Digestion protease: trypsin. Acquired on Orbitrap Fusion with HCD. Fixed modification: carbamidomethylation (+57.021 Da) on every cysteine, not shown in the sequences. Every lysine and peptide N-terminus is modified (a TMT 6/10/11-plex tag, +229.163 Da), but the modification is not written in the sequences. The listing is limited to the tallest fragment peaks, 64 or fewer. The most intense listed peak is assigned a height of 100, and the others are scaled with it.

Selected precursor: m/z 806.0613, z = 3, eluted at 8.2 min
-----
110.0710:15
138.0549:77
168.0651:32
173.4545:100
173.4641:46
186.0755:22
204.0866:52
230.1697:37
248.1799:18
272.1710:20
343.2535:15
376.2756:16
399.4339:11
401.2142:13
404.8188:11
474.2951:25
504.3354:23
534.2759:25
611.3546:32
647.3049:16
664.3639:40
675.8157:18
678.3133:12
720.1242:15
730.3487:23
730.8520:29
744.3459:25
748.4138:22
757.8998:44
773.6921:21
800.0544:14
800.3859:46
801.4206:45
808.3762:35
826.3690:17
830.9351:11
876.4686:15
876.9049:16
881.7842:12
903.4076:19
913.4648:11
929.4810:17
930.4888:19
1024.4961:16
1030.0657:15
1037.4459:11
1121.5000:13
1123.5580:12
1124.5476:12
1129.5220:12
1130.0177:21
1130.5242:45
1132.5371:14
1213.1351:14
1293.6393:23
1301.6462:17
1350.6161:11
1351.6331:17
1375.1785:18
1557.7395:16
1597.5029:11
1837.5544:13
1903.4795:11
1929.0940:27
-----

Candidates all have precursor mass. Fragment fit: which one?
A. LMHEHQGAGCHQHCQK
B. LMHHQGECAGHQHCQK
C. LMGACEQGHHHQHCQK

B
Compare the matched b and y ions: 16 for A, 20 for B and 14 for C.

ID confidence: almost certain
Annotation:
y1	376.2756
y2	504.3354
y3	664.3639
y4	801.4206
y4^2	401.2142
y5	929.4810
y7	1123.5580
y13^2	903.4076
y15^2	1037.4459
b1	343.2535
b2	474.2951
b3	611.3546
b4	748.4138
b5	876.4686
b9^2	647.3049
b10	1350.6161
b10^2	675.8157
b11^2	744.3459
b12^2	808.3762
b13^2	876.9049
y12-NH3^2	826.3690
p-H2O^3	800.0544
p-NH3^3	800.3859
H immonium	110.0710
cleaved tag	230.1697
y5 isotope	930.4888